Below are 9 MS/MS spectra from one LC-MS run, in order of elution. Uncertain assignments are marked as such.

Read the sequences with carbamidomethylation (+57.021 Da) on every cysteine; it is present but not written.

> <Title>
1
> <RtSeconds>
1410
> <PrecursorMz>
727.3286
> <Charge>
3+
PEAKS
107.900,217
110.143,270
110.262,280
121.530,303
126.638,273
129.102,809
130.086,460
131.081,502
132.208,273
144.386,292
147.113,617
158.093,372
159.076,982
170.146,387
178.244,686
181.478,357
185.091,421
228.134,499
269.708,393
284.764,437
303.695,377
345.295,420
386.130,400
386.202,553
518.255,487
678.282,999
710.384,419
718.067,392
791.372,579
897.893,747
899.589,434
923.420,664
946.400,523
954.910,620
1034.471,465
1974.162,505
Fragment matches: 147.113 [y1], 518.255 [y4], 678.282 [y5], 791.372 [y6], 897.893 [y15^2], 954.910 [y16^2], 159.076 [b2], 386.202 [b4], 129.102 [y1-H2O], 130.086 [y1-NH3], 946.400 [y16-NH3^2], 131.081 [a2], 228.134 [int(LN)]
Leading candidate: SALNANDM(ox)NKAN(deam)QLCDQQK
Est. probability: 40%
Not ruled out: SALNANDM(ox)NKANQ(deam)LCDQQK [25%]; SALNANDM(ox)N(deam)KANQLCDQQK [10%]; SALNAN(deam)DM(ox)NKANQLCDQQK [10%]; none of these [15%]
Positional isomers that this scan does not fully resolve.
Neutral mass: 2178.964 Da

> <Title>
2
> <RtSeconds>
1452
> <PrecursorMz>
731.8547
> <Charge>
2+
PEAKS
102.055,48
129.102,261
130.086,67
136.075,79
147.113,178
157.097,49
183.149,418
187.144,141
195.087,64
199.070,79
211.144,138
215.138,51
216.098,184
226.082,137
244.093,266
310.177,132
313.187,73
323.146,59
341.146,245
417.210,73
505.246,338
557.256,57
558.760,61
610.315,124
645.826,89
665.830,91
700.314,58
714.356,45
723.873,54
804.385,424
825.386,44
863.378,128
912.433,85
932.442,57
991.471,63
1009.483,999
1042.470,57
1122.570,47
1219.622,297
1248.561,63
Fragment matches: 147.113 [y1], 310.177 [y2], 912.433 [y7], 1009.483 [y8], 505.246 [y8^2], 1122.570 [y9], 1219.622 [y10], 610.315 [y10^2], 244.093 [b2], 341.146 [b3], 129.102 [y1-H2O], 130.086 [y1-NH3], 991.471 [y8-H2O], 665.830 [y11-H2O^2], 226.082 [b2-H2O], 216.098 [a2], 183.149 [int(PI-CO)], 211.144 [int(PI)], 313.187 [int(PSK)], 557.256 [int(PSKED)], 700.314 [int(PSKEDE(me))], 102.055 [imm E], 136.075 [imm Y]
Leading candidate: NEPIPSKEDE(me)YK
Est. probability: 40%
Not ruled out: NEPIPSKE(me)DEYK [40%]; NEPIPSKED(me)EYK [10%]
Positional isomers that this scan does not fully resolve.
Neutral mass: 1461.695 Da

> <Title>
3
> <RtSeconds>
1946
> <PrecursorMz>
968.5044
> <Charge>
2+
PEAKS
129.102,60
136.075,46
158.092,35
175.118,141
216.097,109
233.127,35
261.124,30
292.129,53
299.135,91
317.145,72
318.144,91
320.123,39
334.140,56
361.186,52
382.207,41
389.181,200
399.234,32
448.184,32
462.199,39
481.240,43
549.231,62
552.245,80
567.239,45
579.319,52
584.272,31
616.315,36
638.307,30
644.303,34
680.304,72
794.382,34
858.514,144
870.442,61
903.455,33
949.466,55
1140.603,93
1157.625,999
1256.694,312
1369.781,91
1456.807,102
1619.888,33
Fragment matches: 175.118 [y1], 858.514 [y8], 1157.625 [y11], 579.319 [y11^2], 1256.694 [y12], 1369.781 [y13], 1456.807 [y14], 216.097 [b2], 317.145 [b3], 567.239 [b5], 158.092 [y1-NH3], 1140.603 [y11-NH3], 299.135 [b3-H2O], 462.199 [b4-H2O], 549.231 [b5-H2O], 136.075 [imm Y]
Leading candidate: TNTYSIVPSDNAVATVKR
Est. probability: 90%
Monoisotopic mass: 1935.0062 Da
Error: -6.1 ppm
Intensity explained: 66%
From protein: SusC/RagA family protein (CUB97_06180, A0A2M8M9J5)
Position in protein: 709-726
Neutral mass: 1934.994 Da

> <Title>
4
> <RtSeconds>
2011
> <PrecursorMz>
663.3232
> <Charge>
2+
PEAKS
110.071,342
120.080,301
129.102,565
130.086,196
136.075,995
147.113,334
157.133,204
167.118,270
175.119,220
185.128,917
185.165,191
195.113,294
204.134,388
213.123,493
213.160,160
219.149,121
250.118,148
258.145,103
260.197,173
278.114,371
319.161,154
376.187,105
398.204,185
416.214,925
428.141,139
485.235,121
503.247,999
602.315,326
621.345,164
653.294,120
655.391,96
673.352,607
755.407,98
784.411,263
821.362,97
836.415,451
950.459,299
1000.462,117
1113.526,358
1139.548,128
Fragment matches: 147.113 [y1], 204.134 [y2], 319.161 [y3], 416.214 [y4], 503.247 [y5], 602.315 [y6], 673.352 [y7], 836.415 [y8], 950.459 [y9], 1113.526 [y10], 213.123 [b2], 376.187 [b3], 653.294 [b5], 129.102 [y1-H2O], 130.086 [y1-NH3], 398.204 [y4-H2O], 485.235 [y5-H2O], 195.113 [b2-H2O], 185.128 [a2], 250.118 [int(YN-CO)], 258.145 [int(AVS)], 278.114 [int(YN)], 136.075 [imm Y]
Leading candidate: (ac)-GLYNYAVSPDGK
Est. probability: 80%
Not ruled out: none of these [20%]
Neutral mass: 1324.632 Da

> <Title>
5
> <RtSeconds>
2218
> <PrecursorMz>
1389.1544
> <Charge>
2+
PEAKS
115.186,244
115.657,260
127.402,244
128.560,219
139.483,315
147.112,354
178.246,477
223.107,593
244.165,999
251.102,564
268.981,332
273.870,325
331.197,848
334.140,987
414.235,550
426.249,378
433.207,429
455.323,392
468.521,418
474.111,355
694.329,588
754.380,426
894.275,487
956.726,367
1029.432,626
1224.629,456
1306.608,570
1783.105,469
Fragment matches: 147.112 [y1], 244.165 [y2], 331.197 [y3], 754.380 [y6], 1224.629 [y10], 251.102 [b2], 414.235 [y4-CH4SO], 334.140 [b3-H2O], 433.207 [b4-H2O], 223.107 [a2]
Leading candidate: SYTVTDNETGNQLEIDNKYIM(ox)SPK at M+1
Est. probability: 90%
Monoisotopic mass: 2775.2909 Da
Intensity explained: 47%
Neutral mass: 2776.294 Da (M+1 peak)

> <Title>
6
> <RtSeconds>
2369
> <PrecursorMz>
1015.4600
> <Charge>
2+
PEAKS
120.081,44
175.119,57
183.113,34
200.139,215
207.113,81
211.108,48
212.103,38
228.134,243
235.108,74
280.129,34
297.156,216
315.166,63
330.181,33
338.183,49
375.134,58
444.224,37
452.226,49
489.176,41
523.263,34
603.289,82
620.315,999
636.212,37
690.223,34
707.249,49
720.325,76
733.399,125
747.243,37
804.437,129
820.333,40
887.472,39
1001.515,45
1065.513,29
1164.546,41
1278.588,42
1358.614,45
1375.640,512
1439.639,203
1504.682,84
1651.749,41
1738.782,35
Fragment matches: 175.119 [y1], 338.183 [y2], 452.226 [y3], 523.263 [y4], 620.315 [y5], 733.399 [y6], 804.437 [y7], 1065.513 [y9], 1439.639 [y12], 720.325 [y12^2], 228.134 [b2], 315.166 [b3], 603.289 [y5-NH3], 887.472 [y8-CH4SO], 1001.515 [y9-CH4SO], 1164.546 [y10-CH4SO], 1278.588 [y11-CH4SO], 1375.640 [y12-CH4SO], 1504.682 [y13-CH4SO], 1651.749 [y14-CH4SO], 1738.782 [y15-CH4SO], 211.108 [b2-NH3], 297.156 [b3-H2O], 444.224 [b4-H2O], 200.139 [a2], 207.113 [int(SF-CO)], 212.103 [int(PN)], 235.108 [int(SF)], 375.134 [int(PNM(diox))], 489.176 [int(PNM(diox)N)], 636.212 [int(PNM(diox)NM(ox))], 707.249 [int(PNM(diox)NM(ox)A)], 120.081 [imm F]
Leading candidate: NLSFEPNM(diox)NM(ox)ALPANYR
Est. probability: 90%
Monoisotopic mass: 2028.9033 Da
Error: +1.0 ppm
Intensity explained: 94%
Neutral mass: 2028.905 Da

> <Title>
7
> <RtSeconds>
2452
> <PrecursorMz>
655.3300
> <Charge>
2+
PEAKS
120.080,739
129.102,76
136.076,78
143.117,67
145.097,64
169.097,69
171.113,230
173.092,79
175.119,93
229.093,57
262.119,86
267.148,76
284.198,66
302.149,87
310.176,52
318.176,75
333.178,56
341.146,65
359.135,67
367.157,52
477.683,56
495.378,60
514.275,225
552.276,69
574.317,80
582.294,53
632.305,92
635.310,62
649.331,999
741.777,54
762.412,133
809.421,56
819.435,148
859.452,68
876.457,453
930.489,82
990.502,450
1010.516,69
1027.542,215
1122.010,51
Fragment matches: 175.119 [y1], 318.176 [y2], 552.276 [y4], 649.331 [y5], 762.412 [y6], 819.435 [y7], 876.457 [y8], 990.502 [y9], 173.092 [b2], 632.305 [y5-NH3], 302.149 [b3-H2O], 145.097 [a2], 143.117 [int(GL-CO)], 171.113 [int(GL)], 229.093 [int(NGG)], 262.119 [int(FN)], 120.080 [imm F]
Leading candidate: ATFNGGLPSFE(me)R
Est. probability: 90%
Monoisotopic mass: 1308.6462 Da
Error: -0.6 ppm
Intensity explained: 69%
Neutral mass: 1308.645 Da

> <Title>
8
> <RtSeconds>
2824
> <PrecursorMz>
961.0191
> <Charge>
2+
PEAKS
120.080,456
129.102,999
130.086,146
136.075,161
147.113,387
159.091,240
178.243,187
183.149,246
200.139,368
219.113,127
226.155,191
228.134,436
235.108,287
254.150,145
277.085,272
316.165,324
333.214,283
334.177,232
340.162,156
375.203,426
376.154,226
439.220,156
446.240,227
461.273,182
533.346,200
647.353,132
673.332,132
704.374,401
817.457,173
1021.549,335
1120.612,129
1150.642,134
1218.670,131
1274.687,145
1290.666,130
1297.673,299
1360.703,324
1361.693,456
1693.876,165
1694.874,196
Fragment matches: none made
Leading candidate: no reliable match
Neutral mass: 1920.024 Da

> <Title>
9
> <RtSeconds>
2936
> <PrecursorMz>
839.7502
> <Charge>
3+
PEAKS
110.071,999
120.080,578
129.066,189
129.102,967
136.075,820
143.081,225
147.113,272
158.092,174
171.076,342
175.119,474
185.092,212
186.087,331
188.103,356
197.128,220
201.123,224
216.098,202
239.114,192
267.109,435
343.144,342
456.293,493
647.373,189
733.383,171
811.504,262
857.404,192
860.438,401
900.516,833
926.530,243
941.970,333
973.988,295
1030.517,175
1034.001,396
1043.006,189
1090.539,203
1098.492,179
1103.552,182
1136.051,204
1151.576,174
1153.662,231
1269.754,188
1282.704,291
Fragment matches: 175.119 [y1], 456.293 [y4], 811.504 [y7], 926.530 [y8], 1153.662 [y10], 1282.704 [y11], 267.109 [b2], 1098.492 [b9], 158.092 [y1-NH3], 239.114 [a2], 110.071 [imm H]
Leading candidate: HEQGW(kyn)VDELHENLDELIPAIR
Est. probability: 35%
Not ruled out: none of these [65%]
Neutral mass: 2516.229 Da

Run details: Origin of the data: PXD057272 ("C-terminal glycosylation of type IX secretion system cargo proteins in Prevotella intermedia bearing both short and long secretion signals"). Origin (species): Prevotella intermedia ATCC 25611 = DSM 20706. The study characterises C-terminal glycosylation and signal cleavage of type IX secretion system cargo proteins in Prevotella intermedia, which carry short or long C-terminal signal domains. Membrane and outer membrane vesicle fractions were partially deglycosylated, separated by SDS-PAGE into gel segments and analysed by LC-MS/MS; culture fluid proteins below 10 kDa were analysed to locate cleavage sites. Experimental condition: strain: ATCC 25611; medium: brain-heart infusion and tryptic soy broth with hemin, vitamin K and cysteine; time: 24 h growth. Protein digestion was performed with trypsin. Measured on Orbitrap Fusion Lumos.